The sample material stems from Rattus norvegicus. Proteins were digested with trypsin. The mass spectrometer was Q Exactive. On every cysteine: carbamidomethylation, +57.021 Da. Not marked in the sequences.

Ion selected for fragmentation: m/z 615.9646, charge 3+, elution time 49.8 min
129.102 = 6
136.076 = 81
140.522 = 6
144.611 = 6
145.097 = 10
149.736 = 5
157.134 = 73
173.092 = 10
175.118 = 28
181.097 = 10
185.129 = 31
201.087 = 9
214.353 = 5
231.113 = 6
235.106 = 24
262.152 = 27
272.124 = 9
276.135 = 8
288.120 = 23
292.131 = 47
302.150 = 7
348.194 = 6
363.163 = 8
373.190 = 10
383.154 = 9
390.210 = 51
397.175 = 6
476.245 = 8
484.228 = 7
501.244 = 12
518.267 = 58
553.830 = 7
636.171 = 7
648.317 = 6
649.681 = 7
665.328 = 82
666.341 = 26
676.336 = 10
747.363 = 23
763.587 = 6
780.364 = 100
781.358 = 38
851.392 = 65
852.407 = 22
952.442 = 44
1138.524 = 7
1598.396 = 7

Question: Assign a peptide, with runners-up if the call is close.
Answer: ALYQAEAFTADFQQSR, probability 99%

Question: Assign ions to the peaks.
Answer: 136.076 [Imm-Y] | 145.097 [TA-CO internal] | 157.134 [a2] | 173.092 [TA internal] | 175.118 [y1] | 185.129 [b2] | 201.087 [AE internal] | 262.152 [y2] | 272.124 [AEA internal] | 276.135 [FQ internal] | 288.120 [TAD internal] | 292.131 [YQ internal] | 348.194 [b3] | 363.163 [YQA internal] | 373.190 [y3-NH3] | 390.210 [y3] | 476.245 [b4] | 501.244 [y4-NH3] | 518.267 [y4] | 648.317 [y5-NH3] | 665.328 [y5] | 676.336 [b6] | 747.363 [b7] | 780.364 [y6] | 851.392 [y7] | 952.442 [y8]

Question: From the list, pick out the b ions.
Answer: b2, b3, b4, b6 and b7.

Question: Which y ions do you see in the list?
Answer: y1, y2, y3, y4, y5, y6, y7 and y8.

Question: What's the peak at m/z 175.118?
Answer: m/z 175.118 is due to y1, that is, the last residue (R), charge 1+.

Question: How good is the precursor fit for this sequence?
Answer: m/z calculated: 615.9637. Resulting error: +1.4 ppm.